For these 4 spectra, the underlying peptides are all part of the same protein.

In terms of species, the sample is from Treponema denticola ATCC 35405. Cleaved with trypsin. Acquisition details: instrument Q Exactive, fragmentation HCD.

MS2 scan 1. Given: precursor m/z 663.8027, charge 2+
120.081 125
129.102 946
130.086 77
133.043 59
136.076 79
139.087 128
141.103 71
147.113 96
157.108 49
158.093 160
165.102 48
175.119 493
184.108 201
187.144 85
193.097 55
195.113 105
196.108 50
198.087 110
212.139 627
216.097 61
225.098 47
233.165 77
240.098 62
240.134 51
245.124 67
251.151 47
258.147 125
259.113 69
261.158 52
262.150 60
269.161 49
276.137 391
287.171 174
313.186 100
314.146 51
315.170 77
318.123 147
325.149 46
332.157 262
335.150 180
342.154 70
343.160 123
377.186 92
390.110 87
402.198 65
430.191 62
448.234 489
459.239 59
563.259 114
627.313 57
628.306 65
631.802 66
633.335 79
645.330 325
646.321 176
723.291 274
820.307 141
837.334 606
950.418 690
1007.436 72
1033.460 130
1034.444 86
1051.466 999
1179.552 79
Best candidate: M[Oxidation]KTLNC[Carbamidomethyl]DIC[Carbamidomethyl]R [0.99]
Ions assigned: 133.04 imm(C(cam)); 157.11 y1-H2O; 158.09 y1-NH3; 175.12 y1; 212.14 b2-CH4SO; 259.11 b2-NH3; 276.14 b2; 313.19 b3-CH4SO; 318.12 y2-NH3; 335.15 y2; 377.19 b3; 390.11 internal-NC[Carbamidomethyl]D; 448.23 y3; 563.26 y4; 631.80 precursor-CH4SO++; 723.29 y5; 820.31 y6-NH3; 837.33 y6; 950.42 y7; 1033.46 y8-H2O; 1034.44 y8-NH3; 1051.47 y8; 1179.55 y9

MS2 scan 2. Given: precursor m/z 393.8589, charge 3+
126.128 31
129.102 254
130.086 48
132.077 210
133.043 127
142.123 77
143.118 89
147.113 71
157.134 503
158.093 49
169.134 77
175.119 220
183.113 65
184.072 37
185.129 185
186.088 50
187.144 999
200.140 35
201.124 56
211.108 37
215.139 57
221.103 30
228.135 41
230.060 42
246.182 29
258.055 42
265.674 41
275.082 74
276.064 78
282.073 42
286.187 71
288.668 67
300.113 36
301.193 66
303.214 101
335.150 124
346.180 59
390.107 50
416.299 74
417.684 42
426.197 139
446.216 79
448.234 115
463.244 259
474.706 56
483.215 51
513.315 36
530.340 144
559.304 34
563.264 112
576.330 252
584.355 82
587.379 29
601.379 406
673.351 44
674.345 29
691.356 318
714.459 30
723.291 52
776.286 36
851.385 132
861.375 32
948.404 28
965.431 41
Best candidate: TLNC[Carbamidomethyl]DIC[Carbamidomethyl]RK [0.99]
Ions assigned: 129.10 y1-H2O; 130.09 y1-NH3; 133.04 imm(C(cam)); 147.11 y1; 187.14 a2; 200.14 internal-LN-CO; 215.14 b2; 228.14 internal-LN; 275.08 internal-NC[Carbamidomethyl]; 276.06 internal-C[Carbamidomethyl]D; 286.19 y2-NH3; 288.67 y4++; 303.21 y2; 346.18 y5++; 390.11 internal-NC[Carbamidomethyl]D; 417.68 y6-NH3++; 426.20 y6++; 446.22 y3-NH3; 463.24 y3; 474.71 y7-NH3++; 483.22 y7++; 559.30 y4-NH3; 576.33 y4; 673.35 y5-H2O; 691.36 y5; 851.39 y6; 948.40 y7-NH3; 965.43 y7

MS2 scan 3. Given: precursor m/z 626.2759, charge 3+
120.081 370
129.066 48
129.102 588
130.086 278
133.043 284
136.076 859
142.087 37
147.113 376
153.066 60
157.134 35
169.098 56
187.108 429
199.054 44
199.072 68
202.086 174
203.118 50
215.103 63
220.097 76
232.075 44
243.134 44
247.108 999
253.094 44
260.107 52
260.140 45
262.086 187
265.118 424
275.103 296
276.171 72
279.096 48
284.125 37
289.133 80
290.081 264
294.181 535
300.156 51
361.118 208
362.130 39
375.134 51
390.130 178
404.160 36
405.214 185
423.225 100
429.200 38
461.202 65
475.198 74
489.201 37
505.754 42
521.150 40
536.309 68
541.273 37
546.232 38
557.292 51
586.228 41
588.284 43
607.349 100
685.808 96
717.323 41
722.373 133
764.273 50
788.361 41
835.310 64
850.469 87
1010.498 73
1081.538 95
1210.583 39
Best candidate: EYDVC[Carbamidomethyl]EAC[Carbamidomethyl]KDAIEFK [0.99]
Ions assigned: 120.08 imm(F); 129.10 y1-H2O; 130.09 y1-NH3; 133.04 imm(C(cam)); 136.08 imm(Y); 147.11 y1; 187.11 internal-DV-CO; 215.10 internal-DV; 232.08 internal-AC[Carbamidomethyl]; 243.13 internal-IE; 260.11 internal-VC[Carbamidomethyl]; 262.09 internal-C[Carbamidomethyl]E-CO; 265.12 a2; 275.10 b2-H2O; 276.17 y2-H2O; 279.10 internal-YD; 289.13 internal-C[Carbamidomethyl]K; 290.08 internal-C[Carbamidomethyl]E; 294.18 y2; 300.16 internal-DAI; 361.12 internal-C[Carbamidomethyl]EA; 375.13 internal-DVC[Carbamidomethyl]; 390.13 b3-H2O; 404.16 internal-C[Carbamidomethyl]KD; 405.21 y3-H2O; 423.23 y3; 429.20 internal-DAIE; 475.20 internal-AC[Carbamidomethyl]KD; 489.20 b4-H2O; 505.75 y8++; 521.15 internal-C[Carbamidomethyl]EAC[Carbamidomethyl]; 536.31 y4; 541.27 y9++; 607.35 y5; 685.81 y11++; 722.37 y6; 850.47 y7; 1010.50 y8; 1081.54 y9; 1210.58 y10

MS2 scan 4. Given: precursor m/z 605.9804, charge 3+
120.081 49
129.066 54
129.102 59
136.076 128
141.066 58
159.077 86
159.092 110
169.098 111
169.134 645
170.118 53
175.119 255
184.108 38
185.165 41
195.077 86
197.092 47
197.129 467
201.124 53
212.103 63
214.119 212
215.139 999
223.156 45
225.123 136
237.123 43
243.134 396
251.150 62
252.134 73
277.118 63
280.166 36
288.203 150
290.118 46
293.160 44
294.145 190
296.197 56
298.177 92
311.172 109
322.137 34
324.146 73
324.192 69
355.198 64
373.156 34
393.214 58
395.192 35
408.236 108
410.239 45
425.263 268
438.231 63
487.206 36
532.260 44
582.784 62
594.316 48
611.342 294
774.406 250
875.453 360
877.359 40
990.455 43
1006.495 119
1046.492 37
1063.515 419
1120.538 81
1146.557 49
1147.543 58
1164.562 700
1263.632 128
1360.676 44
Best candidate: ELVNPVTGMTYWHIR [0.99]
Ions assigned: 136.08 imm(Y); 141.07 internal-TG-H2O; 159.08 internal-TG; 159.09 imm(W); 169.13 internal-PV-CO; 175.12 y1; 184.11 internal-NP-CO; 197.13 internal-PV; 201.12 internal-VT; 212.10 internal-NP; 214.12 internal-VN; 215.14 a2; 223.16 internal-HI-CO; 225.12 b2-H2O; 243.13 b2; 251.15 internal-HI; 280.17 internal-PVT-H2O; 288.20 y2; 290.12 internal-TGM; 298.18 internal-PVT; 311.17 internal-VNP; 324.15 internal-WH; 324.19 b3-H2O; 355.20 internal-PVTG; 408.24 y3-NH3; 410.24 internal-VNPV; 425.26 y3; 438.23 y6++; 487.21 internal-YWH; 532.26 y8++; 582.78 y9++; 594.32 y4-NH3; 611.34 y4; 774.41 y5; 875.45 y6; 1006.50 y7; 1046.49 y8-NH3; 1063.52 y8; 1146.56 y9-H2O; 1147.54 y9-NH3; 1164.56 y9; 1263.63 y10; 1360.68 y11

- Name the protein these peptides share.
  Uncharacterized protein (TDE_1483, Q73MM5).

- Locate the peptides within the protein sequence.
  MKTLNCDICR (1-10), TLNCDICRK (3-11), ELVNPVTGMTYWHIR (12-26), EYDVCEACKDAIEFK (27-41).

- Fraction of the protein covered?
  Residues covered: 41; residues in the protein: 74; coverage: 55%.